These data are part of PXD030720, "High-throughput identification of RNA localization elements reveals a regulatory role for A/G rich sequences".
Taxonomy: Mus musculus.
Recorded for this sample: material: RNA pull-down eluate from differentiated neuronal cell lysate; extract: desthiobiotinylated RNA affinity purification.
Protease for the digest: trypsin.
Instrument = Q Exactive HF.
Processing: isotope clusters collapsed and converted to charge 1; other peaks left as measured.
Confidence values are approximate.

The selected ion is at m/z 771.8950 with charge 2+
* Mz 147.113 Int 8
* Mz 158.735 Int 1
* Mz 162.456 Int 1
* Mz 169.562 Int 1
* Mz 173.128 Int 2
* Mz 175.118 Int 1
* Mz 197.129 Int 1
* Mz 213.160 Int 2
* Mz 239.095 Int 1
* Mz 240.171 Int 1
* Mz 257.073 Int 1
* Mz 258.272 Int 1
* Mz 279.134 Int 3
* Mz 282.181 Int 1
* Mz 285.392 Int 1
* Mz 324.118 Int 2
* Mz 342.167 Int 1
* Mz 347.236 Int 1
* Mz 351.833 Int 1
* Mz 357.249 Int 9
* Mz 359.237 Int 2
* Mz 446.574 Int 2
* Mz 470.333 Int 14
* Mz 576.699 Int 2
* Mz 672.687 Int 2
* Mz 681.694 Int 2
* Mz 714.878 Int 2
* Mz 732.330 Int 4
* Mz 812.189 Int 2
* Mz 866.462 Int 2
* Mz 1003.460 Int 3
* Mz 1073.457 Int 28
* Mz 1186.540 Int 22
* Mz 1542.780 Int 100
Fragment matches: y1 147.113, y3 357.249, y4 470.333, b5 732.330, b8 1073.457, b9 1186.540, precursor 1542.780
Putative peptide: DEW[Dioxidation]LRPEDLPIK - outside chance